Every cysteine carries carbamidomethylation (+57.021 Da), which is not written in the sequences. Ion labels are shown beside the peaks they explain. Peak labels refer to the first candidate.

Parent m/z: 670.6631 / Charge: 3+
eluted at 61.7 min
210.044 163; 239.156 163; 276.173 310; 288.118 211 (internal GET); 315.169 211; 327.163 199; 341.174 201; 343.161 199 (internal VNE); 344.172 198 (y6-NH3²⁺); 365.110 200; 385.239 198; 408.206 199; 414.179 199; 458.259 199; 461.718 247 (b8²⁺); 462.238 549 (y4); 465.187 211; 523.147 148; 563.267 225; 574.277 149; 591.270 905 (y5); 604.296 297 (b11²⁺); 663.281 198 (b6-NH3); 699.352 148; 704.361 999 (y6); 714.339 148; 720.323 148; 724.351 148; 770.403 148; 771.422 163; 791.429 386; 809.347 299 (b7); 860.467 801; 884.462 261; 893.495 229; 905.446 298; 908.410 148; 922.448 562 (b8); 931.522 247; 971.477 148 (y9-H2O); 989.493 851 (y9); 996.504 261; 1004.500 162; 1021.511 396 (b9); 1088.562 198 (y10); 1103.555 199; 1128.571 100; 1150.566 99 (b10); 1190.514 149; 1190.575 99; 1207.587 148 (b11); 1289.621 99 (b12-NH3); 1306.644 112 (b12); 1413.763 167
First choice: QSNHVNELVEGVIEGETR
Estimated confidence: 0.90
Close rivals: -
Mods: none; Formula: C83H136N26O32; Calculated monoisotopic mass: 2008.9814 Da; Precursor error: -6.9 ppm; Intensity explained: 48%; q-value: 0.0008; Measured neutral mass: 2008.967 Da

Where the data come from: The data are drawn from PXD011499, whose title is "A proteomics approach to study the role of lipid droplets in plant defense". The sample was prepared from Arabidopsis thaliana. Proteins were cut into peptides with trypsin. Acquisition instrument: TripleTOF 5600.